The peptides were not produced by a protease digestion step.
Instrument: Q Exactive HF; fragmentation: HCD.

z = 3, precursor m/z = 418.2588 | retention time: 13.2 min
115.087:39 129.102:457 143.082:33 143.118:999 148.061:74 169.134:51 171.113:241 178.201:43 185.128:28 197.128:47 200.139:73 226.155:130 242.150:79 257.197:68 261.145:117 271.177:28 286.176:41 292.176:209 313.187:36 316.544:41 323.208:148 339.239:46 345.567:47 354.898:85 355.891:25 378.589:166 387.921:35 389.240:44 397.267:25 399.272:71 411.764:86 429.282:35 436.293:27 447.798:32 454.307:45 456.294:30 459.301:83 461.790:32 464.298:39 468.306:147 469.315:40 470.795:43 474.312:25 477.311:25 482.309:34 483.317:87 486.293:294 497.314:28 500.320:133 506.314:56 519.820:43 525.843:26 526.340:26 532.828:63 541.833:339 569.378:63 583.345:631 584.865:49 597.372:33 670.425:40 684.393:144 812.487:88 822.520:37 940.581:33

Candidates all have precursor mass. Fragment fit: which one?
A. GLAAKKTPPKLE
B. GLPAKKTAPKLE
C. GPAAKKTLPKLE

A fits best.

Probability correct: 99%
Annotated peaks:
y1+ 148.061
y2+ 261.145
y3+ 389.240
y4+ 486.293
y5+ 583.345
y5++ 292.176
y6+ 684.393
y7+ 812.487
y8+ 940.581
y8++ 470.795
y9++ 506.314
y10++ 541.833
b2+ 171.113
b3+ 242.150
b4+ 313.187
b6+ 569.378
b7+ 670.425
y8-H2O++ 461.790
y9-H2O++ 497.314
y10-H2O++ 532.828
a2+ 143.118
internal AA-CO 115.087
internal AA 143.082
internal LA 185.128
internal AK 200.139
internal PK 226.155
internal KK 257.197
internal AAK 271.177
internal PPK 323.208
internal PKL 339.239
internal AAKK 399.272
internal AKKT 429.282
internal PPKL 436.293